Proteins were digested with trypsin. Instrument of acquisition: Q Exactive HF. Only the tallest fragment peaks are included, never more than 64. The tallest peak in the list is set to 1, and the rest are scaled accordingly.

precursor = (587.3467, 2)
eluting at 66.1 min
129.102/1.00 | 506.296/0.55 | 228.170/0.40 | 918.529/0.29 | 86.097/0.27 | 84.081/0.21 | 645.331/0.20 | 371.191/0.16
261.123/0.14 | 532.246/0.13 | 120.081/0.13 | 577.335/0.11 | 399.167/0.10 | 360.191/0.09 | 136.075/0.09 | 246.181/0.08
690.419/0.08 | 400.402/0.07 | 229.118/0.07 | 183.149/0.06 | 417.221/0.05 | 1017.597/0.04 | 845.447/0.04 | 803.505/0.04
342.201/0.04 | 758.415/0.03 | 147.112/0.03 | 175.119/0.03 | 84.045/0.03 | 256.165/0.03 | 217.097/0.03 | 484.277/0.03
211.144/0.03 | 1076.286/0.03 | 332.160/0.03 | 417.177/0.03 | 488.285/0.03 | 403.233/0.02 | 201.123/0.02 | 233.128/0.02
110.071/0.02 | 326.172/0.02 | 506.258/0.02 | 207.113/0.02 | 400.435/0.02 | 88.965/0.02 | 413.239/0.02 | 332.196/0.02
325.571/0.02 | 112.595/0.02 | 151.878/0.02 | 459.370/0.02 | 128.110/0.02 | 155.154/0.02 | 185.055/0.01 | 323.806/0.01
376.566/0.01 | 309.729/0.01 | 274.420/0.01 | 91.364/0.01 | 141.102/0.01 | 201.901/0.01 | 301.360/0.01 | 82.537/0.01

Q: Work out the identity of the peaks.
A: y1+ at 147.112 | y2+ at 246.181 | y4+ at 506.296 | y5+ at 577.335 | y6+ at 690.419 | y7+ at 803.505 | y8+ at 918.529 | y9+ at 1017.597 | b2+ at 256.165 | b3+ at 371.191 | b4+ at 484.277 | y4-H2O+ at 488.285 | a1+ at 129.102 | a2+ at 228.170 | DL-CO internal at 201.123 | DL internal at 229.118 | PY-CO internal at 233.128 | PY internal at 261.123 | APY internal at 332.160 | DLL internal at 342.201 | PYV internal at 360.191 | DLLA internal at 413.239 | imm(K-NH3) at 84.081 | imm(L/I) at 86.097 | imm(Y) at 136.075

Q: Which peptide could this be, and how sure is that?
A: (cam)-VVDLLAPYVK - 0.90

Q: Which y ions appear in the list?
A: y1, y2, y4, y5, y6, y7, y8 and y9.

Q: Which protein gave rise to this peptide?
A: ATP synthase subunit beta (A0A3Q0KEM2), residues 178 to 187.

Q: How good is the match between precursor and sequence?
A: With a calculated m/z of 587.3475, the error comes to -1.4 ppm.

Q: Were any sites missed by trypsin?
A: It has none.